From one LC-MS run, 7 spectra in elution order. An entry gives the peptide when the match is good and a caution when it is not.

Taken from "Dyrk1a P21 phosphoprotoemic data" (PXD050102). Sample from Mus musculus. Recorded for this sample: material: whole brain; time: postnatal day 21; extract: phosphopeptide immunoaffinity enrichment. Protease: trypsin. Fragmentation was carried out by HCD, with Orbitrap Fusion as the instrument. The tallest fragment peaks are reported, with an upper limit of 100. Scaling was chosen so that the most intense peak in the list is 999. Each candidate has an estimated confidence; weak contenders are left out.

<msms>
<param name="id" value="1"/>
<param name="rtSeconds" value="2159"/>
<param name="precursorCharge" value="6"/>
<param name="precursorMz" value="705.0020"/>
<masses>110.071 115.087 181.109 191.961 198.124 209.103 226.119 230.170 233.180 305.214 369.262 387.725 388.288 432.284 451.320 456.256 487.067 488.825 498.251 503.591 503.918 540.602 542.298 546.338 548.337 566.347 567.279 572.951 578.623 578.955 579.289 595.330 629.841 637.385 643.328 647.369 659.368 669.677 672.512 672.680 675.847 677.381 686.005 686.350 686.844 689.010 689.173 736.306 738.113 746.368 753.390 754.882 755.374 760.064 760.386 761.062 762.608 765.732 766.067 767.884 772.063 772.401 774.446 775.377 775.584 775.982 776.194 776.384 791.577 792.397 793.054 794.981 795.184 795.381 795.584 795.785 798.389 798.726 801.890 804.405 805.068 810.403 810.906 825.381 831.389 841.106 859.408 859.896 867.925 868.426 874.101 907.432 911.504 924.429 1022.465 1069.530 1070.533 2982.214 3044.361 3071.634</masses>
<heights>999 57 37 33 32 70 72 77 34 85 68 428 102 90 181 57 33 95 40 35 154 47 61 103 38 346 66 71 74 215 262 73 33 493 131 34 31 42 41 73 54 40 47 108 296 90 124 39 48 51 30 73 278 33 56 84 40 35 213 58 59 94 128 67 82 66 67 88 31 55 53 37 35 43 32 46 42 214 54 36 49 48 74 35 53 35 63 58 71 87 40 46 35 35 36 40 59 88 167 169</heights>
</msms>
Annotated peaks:
110.07 → imm H
637.39 → y3
387.73 → y4^2+
566.35 → y2
451.32 → y1
774.45 → y4
686.35 → y10^2+
546.34 → b5-H3PO4^2+
488.83 → b4-H3PO4^2+
432.28 → b3-H3PO4^2+
305.21 → cleaved tag
761.06 → y15^3+
810.91 → y12-NH3^2+ isotope
578.62 → y13^3+
754.88 → y11^2+
595.33 → b5^2+
226.12 → PQ internal
209.10 → HA internal
369.26 → b1^2+
859.41 → b10-H3PO4^2+
542.30 → y7^2+
456.26 → y5^2+
801.89 → b9-H3PO4^2+
831.39 → b13^3+
793.05 → b12^3+
746.37 → y11-NH3^2+
810.40 → y12-NH3^2+
677.38 → DEK[TMTpro] internal
548.34 → y2-H2O
181.11 → HA-CO internal
503.59 → y11^3+
911.50 → y5
629.84 → b6-H3PO4^2+
198.12 → PQ-CO internal
659.37 → DEK[TMTpro]-H2O internal
First choice: [TMTpro]-K[TMTpro]GS[Phospho]LDS[Phospho]DNDDEK[TMTpro]DPQHSSNATHHADK[TMTpro], strong, 95%
Explained intensity: 46%
Organism: Mus musculus
Observed mass: 4223.968 Da

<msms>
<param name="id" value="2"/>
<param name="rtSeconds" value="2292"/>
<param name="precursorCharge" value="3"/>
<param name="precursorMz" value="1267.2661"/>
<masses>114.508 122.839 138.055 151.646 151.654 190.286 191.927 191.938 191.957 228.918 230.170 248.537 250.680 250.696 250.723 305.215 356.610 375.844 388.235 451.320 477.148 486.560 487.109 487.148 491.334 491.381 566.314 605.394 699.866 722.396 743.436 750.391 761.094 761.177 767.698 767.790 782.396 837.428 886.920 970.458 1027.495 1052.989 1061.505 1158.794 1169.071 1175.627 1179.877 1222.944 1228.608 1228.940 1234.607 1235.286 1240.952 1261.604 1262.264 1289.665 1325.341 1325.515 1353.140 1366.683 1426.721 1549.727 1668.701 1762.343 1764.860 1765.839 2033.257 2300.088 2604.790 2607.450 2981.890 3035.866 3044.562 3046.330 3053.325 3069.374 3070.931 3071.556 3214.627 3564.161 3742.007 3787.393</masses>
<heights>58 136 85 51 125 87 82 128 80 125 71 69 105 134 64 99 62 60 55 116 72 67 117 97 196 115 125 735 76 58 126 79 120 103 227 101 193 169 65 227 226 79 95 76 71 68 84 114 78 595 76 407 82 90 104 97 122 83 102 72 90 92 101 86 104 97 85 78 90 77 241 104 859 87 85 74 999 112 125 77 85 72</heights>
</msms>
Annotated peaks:
605.39 → y3
970.46 → b17^2+
782.40 → b13^2+
837.43 → b6
566.31 → b3
451.32 → y1
305.22 → cleaved tag
1289.67 → b11
1061.51 → b19-H2O^2+
1261.60 → precursor-NH3^3+
1426.72 → b12
750.39 → b5
1234.61 → precursor-H3PO4^3+
1366.68 → y11-H3PO4
1175.63 → b10
722.40 → a5
First choice: [TMTpro]-SSSPSSPAAVNHHSSSDISPVSNESTSSS[Phospho]PGK[TMTpro], very weak, 30%; else [TMTpro]-SSSPSSPAAVNHHSSSDIS[Phospho]PVSNESTSSSPGK[TMTpro], very weak, 30%; else [TMTpro]-SSSPSSPAAVNHHSSSDISPVSNES[Phospho]TSSSPGK[TMTpro], very weak, 5%; else [TMTpro]-SSSPSSPAAVNHHSSSDISPVSNESTS[Phospho]SSPGK[TMTpro], very weak, 5%
The peaks do not settle the modification site.
Observed mass: 3798.776 Da

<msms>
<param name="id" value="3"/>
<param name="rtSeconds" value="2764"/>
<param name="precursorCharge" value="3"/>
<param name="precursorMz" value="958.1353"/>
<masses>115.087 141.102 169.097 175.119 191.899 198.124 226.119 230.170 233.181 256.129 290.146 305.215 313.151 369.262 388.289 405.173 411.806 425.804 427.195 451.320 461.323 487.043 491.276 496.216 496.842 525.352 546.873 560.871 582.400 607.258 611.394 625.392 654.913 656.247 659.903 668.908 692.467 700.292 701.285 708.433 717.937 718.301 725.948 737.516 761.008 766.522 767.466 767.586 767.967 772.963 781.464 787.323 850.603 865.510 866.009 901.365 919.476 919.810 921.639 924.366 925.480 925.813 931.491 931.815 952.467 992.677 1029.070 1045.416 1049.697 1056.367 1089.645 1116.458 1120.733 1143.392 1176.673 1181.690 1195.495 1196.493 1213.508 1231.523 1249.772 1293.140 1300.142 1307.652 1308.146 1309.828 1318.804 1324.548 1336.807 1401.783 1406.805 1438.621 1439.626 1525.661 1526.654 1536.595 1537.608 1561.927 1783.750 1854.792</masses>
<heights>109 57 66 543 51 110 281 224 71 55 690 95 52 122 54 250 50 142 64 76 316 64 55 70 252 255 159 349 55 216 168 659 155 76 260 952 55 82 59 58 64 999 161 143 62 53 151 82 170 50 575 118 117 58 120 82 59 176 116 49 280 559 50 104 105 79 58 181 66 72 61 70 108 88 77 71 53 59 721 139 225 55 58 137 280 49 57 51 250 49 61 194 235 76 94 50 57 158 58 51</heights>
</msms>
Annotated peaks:
718.30 → y6
668.91 → b8^2+
1213.51 → y12-H3PO4
290.15 → y2
625.39 → b7^2+
781.46 → b10^2+
925.81 → precursor-H3PO4^3+ isotope
175.12 → y1
560.87 → b6^2+
461.32 → b3^2+
226.12 → PQ internal
925.48 → precursor-H3PO4^3+
659.90 → b8-H2O^2+
525.35 → b5^2+
496.84 → b4^2+
1336.81 → b8
405.17 → y3
1439.63 → y14-H3PO4 isotope
1249.77 → b7
607.26 → y12-H3PO4^2+
1438.62 → y14-H3PO4
1045.42 → y10-H3PO4
1561.93 → b10
737.52 → b1
425.80 → b2^2+
369.26 → b1^2+
866.01 → b12^2+ isotope
787.32 → y7-H3PO4
850.60 → b2
921.64 → b3
198.12 → PQ-CO internal
1120.73 → b6
952.47 → precursor-NH3^3+
305.22 → cleaved tag
1526.65 → y15-H3PO4 isotope
1143.39 → y10
700.29 → y6-H2O
901.37 → y8-H3PO4
992.68 → b4
656.25 → y12^2+
1525.66 → y15-H3PO4
1056.37 → y9
1116.46 → y11-H3PO4
1049.70 → b5
169.10 → PA internal
427.20 → PASGN internal
865.51 → b12^2+
1029.07 → b16-H3PO4^2+
708.43 → b9-H2O^2+
1318.80 → b8-H2O
1537.61 → y14 isotope
141.10 → PA-CO internal
256.13 → PAS internal
313.15 → SPQ internal
1536.60 → y14
First choice: [TMTpro]-K[TMTpro]LAAGAESPQPASGNS[Phospho]PSEDDR, very strong, 99%
Explained intensity: 75%
Organism: Mus musculus
Observed mass: 2871.384 Da

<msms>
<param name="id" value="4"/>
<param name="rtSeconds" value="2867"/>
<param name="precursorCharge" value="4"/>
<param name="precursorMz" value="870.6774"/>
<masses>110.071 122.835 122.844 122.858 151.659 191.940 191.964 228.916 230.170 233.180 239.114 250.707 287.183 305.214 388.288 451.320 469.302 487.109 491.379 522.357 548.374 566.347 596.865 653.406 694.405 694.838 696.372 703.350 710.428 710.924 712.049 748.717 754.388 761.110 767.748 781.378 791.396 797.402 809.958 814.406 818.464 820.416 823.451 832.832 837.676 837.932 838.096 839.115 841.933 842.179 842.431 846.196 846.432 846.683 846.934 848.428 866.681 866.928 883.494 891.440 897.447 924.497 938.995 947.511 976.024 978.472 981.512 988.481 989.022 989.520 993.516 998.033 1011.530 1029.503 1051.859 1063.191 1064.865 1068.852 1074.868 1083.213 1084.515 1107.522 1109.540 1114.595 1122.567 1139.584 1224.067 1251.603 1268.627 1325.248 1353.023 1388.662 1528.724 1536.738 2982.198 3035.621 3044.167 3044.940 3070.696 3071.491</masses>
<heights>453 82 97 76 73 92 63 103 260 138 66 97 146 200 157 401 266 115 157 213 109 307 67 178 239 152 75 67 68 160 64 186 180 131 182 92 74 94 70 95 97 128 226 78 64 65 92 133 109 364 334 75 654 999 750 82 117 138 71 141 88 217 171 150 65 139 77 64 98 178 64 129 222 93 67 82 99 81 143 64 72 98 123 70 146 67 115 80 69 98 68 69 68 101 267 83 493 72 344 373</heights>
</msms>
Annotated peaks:
110.07 → imm H
451.32 → y1
566.35 → y2
469.30 → b3^2+
694.41 → y3
823.45 → y4
1011.53 → y6
924.50 → y5
305.21 → cleaved tag
653.41 → b7^2+
989.52 → b13-H3PO4^2+ isotope
939.00 → b12-NH3^2+
694.84 → y9-NH3^2+
947.51 → b12^2+
1122.57 → y7-NH3
989.02 → b13-H3PO4^2+
818.46 → b10^2+
1029.50 → b13-NH3^2+
1251.60 → y8-NH3
846.20 → precursor-H3PO4^4+
809.96 → b10-NH3^2+
1388.66 → y9-NH3
1268.63 → y8
710.43 → b8^2+
703.35 → y9^2+
596.87 → b6^2+
1139.58 → y7
993.52 → y6-H2O
First choice: [TMTpro]-AEK[TMTpro]PSALNSEEET[Phospho]HEQSTEQDK[TMTpro], strong, 90%; else [TMTpro]-AEK[TMTpro]PSALNS[Phospho]EEETHEQSTEQDK[TMTpro], very weak, 10%
The peaks do not settle the modification site.
Explained intensity: 29%
Organism: Mus musculus
Observed mass: 3478.680 Da

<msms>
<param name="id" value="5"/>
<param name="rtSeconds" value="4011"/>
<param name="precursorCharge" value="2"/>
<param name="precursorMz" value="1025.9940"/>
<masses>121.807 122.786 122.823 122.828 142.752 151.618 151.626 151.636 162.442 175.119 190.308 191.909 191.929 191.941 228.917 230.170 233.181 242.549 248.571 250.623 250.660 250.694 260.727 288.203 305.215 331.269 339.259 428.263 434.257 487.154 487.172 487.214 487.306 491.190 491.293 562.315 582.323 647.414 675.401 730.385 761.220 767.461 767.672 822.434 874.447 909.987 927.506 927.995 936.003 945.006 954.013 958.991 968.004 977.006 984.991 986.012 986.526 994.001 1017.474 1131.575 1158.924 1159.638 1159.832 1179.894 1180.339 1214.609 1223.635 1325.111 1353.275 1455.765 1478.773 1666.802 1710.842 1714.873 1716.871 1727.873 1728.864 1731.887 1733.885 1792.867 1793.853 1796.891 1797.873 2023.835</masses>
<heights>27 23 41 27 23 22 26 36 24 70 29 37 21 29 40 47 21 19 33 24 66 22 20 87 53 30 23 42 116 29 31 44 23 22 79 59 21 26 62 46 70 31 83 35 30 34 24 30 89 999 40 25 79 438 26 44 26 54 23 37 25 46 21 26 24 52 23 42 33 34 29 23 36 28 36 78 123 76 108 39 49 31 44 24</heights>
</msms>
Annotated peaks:
977.01 → precursor-H3PO4^2+
434.26 → b1
288.20 → y2
175.12 → y1
675.40 → b3
562.32 → b2
994.00 → precursor-CH4SO^2+
305.22 → cleaved tag
730.39 → y8-H3PO4
428.26 → y4-H3PO4
1131.58 → y12-H3PO4
822.43 → b4
1223.64 → b8
1017.47 → precursor-NH3^2+
First choice: [TMTpro]-EQLM[Oxidation]NSSLGSGTAS[Phospho]LR, strong, 85%; else [TMTpro]-EQLM[Oxidation]NSSLGS[Phospho]GTASLR, very weak, 5%
The peaks do not settle the modification site.
Explained intensity: 24%
Organism: Mus musculus
Observed mass: 2049.973 Da

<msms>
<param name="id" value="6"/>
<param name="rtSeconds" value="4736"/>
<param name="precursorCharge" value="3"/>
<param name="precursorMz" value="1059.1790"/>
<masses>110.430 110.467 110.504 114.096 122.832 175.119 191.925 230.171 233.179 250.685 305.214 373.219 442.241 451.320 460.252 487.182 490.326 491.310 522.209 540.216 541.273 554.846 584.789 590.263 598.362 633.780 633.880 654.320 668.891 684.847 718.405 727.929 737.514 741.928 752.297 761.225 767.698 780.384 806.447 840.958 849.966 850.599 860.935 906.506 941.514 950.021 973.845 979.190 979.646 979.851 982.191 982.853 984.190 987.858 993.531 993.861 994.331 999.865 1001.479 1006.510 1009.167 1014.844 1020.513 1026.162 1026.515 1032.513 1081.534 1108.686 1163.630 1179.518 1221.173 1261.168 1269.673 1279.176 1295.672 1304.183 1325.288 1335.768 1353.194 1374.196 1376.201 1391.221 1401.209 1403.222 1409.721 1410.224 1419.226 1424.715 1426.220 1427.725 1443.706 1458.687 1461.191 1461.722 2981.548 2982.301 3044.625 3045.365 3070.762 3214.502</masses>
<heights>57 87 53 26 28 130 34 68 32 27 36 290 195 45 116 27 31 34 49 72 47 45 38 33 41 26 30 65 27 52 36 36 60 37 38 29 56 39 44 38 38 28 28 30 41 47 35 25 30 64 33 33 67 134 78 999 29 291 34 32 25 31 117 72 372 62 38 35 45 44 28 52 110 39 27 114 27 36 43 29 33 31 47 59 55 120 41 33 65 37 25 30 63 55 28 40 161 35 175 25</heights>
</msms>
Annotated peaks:
1026.52 → precursor-H3PO4^3+
373.22 → y3
442.24 → y4-H3PO4
175.12 → y1
1269.67 → b18-H3PO4^2+
540.22 → y4
654.32 → y6-H3PO4
737.51 → b1
684.85 → y13-H3PO4^2+
522.21 → y4-H2O
541.27 → y10-H3PO4^2+
950.02 → b12-H3PO4^2+
554.85 → b4^2+
1163.63 → b16-H3PO4^2+
806.45 → b9-H3PO4^2+
1179.52 → y10
598.36 → b5^2+
1081.53 → y10-H3PO4
849.97 → b10-H3PO4^2+
584.79 → y11-H3PO4^2+
752.30 → y6
741.93 → b8-H3PO4^2+
1335.77 → b7-H3PO4
305.21 → cleaved tag
1108.69 → b4
590.26 → y10^2+
490.33 → b3^2+
979.65 → b3
906.51 → b11-H3PO4^2+
633.88 → b6^2+
850.60 → b2
633.78 → y11^2+
First choice: [TMTpro]-K[TMTpro]LEESAS[Phospho]FESLSPSSRPDS[Phospho]PTR, strong, 95%
Explained intensity: 32%
Organism: Mus musculus
Observed mass: 3174.515 Da

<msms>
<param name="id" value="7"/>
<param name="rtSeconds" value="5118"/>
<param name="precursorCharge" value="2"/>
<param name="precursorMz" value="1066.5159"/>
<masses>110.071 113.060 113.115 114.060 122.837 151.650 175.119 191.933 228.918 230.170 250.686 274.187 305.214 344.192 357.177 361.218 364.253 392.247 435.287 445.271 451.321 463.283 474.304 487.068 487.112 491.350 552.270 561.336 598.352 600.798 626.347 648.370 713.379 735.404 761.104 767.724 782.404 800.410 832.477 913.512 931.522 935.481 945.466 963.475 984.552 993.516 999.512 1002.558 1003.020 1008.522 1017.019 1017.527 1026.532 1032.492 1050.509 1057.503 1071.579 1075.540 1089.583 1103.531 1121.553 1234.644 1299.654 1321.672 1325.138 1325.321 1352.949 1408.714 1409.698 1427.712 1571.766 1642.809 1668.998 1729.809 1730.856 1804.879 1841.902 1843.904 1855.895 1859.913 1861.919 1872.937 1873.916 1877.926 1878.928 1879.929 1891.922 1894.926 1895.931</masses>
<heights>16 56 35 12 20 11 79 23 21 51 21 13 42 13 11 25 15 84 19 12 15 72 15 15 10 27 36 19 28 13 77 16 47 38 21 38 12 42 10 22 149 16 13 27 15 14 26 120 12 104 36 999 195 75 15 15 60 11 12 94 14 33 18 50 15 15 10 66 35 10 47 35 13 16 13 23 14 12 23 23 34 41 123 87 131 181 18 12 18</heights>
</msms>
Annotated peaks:
1017.53 → precursor-H3PO4^2+
931.52 → y9
1002.56 → y10
1103.53 → b8-H3PO4
392.25 → b1
175.12 → y1
626.35 → b3
1032.49 → b7-H3PO4
463.28 → b2
1408.71 → y14-H3PO4
1071.58 → y11-H3PO4
1321.67 → y13-H3PO4
713.38 → b4
1571.77 → y15-H3PO4
800.41 → b5
305.21 → cleaved tag
735.40 → y7
1642.81 → y16-H3PO4
1234.64 → y12-H3PO4
598.35 → a3
963.48 → b6
361.22 → y3
913.51 → y9-H2O
561.34 → y5
435.29 → a2
1299.65 → b10-H3PO4
648.37 → y6
935.48 → a6
984.55 → y10-H2O
1057.50 → precursor-H2O^2+
474.30 → y4
364.25 → a1
274.19 → y2
344.19 → y3-NH3
945.47 → b6-H2O
782.40 → b5-H2O
445.27 → b2-H2O
First choice: [TMTpro]-SAYSSYS[Phospho]APVSSSLSVR, very strong, 99%
Explained intensity: 59%
Organism: Mus musculus
Observed mass: 2131.017 Da